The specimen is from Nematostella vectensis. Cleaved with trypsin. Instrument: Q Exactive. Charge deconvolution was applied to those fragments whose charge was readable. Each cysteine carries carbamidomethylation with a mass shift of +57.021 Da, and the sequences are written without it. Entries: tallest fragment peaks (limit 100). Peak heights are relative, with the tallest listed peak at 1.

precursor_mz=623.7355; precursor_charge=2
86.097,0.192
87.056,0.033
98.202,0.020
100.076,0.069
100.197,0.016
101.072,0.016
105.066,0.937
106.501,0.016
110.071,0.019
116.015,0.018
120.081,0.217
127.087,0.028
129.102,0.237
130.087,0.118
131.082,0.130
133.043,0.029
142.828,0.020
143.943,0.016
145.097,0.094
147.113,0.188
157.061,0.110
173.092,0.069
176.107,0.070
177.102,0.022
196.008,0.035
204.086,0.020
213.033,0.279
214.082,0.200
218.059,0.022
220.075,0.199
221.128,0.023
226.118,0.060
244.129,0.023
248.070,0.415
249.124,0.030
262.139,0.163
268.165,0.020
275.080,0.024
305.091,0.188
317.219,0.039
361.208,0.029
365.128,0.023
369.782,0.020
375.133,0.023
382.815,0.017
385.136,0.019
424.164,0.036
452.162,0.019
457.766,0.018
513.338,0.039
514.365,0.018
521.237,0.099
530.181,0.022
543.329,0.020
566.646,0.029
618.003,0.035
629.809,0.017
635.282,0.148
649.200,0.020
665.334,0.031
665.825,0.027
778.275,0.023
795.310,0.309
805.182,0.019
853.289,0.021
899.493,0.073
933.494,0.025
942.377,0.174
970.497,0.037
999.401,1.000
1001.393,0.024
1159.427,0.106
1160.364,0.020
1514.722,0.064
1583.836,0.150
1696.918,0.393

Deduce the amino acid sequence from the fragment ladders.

Precursor neutral mass is 1245.456 Da (m/z 623.7355, charge state 2+).

Stepping through the y ions from the C-terminus, beginning from water plus a proton (19.018):
y1 147.113: +128.095 = K
y2 262.139: +115.026 = D
y3 361.208: +99.069 = V
y4 521.237: +160.029 = C(+57.02)
y5 635.282: +114.045 = N
y6 795.310: +160.028 = C(+57.02)
y7 942.377: +147.067 = F
y8 999.401: +57.024 = G
y9 1159.427: +160.026 = C(+57.02)
Remaining mass between the last y ion and MH+: 87.04 = S

The b ladder begins at 1.007 (a proton) and is read from the N-terminus:
b2 248.070: +247.063 = a gap that may be C(+57.02) + S (this step gives no order)
b3 305.091: +57.021 = G
b4 452.162: +147.071 = F

The peptide comes out as SCGFCNCVDK, calculated mass 1245.458 Da.

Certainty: 99%
Ions assigned: {"147.113": "y1", "262.139": "y2", "361.208": "y3", "521.237": "y4", "635.282": "y5", "795.310": "y6", "942.377": "y7", "999.401": "y8", "1159.427": "y9", "248.070": "b2", "305.091": "b3", "452.162": "b4", "129.102": "y1-H2O", "130.087": "y1-NH3", "244.129": "y2-H2O", "220.075": "a2", "424.164": "a4", "218.059": "CG internal", "275.080": "CN internal", "365.128": "CGF internal", "375.133": "CVD internal", "87.056": "Imm-N", "120.081": "Imm-F", "133.043": "Imm-C(cam)"}